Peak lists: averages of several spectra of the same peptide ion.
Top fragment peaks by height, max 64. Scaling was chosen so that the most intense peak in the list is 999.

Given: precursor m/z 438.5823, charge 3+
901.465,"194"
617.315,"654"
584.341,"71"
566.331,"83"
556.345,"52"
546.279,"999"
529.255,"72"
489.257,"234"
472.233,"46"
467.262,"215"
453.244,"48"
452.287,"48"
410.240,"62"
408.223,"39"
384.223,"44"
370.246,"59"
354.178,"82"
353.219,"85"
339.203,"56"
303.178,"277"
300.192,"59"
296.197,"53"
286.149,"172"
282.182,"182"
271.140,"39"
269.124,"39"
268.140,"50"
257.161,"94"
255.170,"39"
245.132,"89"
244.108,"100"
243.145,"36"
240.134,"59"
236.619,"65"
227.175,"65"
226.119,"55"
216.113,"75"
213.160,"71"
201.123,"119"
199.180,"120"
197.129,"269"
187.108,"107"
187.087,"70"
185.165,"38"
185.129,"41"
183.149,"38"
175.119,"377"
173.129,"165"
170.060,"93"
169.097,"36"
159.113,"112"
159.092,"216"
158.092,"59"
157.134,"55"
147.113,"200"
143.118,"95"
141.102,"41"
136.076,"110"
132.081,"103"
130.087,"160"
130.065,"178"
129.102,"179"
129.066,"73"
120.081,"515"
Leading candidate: VSILGGGLAGWQR, probability 99%
Modifications: none; Monoisotopic mass: 1312.7252 Da; Bond coverage: 9 of 12; Organism: Escherichia coli
Explained peaks:
901.465,"194" = y9
617.315,"654" = y5
584.341,"71" = b7
566.331,"83" = b7-18
556.345,"52" = a7
546.279,"999" = y4
529.255,"72" = y4-17
489.257,"234" = y3
472.233,"46" = y3-17
467.262,"215" = unknown
453.244,"48" = unknown
452.287,"48" = b5-18
410.240,"62" = unknown
408.223,"39" = unknown
384.223,"44" = unknown
370.246,"59" = unknown
354.178,"82" = unknown
353.219,"85" = unknown
339.203,"56" = unknown
303.178,"277" = y2
300.192,"59" = b3
296.197,"53" = unknown
286.149,"172" = y2-17
282.182,"182" = b3-18
271.140,"39" = unknown
269.124,"39" = unknown
268.140,"50" = unknown
257.161,"94" = unknown
255.170,"39" = unknown
245.132,"89" = y3^2
244.108,"100" = internal GW
243.145,"36" = unknown
240.134,"59" = unknown
236.619,"65" = y3-17^2
227.175,"65" = internal IL
226.119,"55" = unknown
216.113,"75" = internal GW-28
213.160,"71" = unknown
201.123,"119" = internal SI
199.180,"120" = internal IL-28
197.129,"269" = unknown
187.108,"107" = b2
187.087,"70" = unknown
185.165,"38" = unknown
185.129,"41" = internal LA
183.149,"38" = unknown
175.119,"377" = y1
173.129,"165" = internal SI-28
170.060,"93" = unknown
169.097,"36" = b2-18
159.113,"112" = a2
159.092,"216" = W immonium
158.092,"59" = y1-17
157.134,"55" = internal LA-28
147.113,"200" = unknown
143.118,"95" = unknown
141.102,"41" = unknown
136.076,"110" = unknown
132.081,"103" = unknown
130.087,"160" = unknown
130.065,"178" = unknown
129.102,"179" = unknown
129.066,"73" = internal AG
120.081,"515" = unknown

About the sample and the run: Biological source: Escherichia coli. Fragmentation | HCD.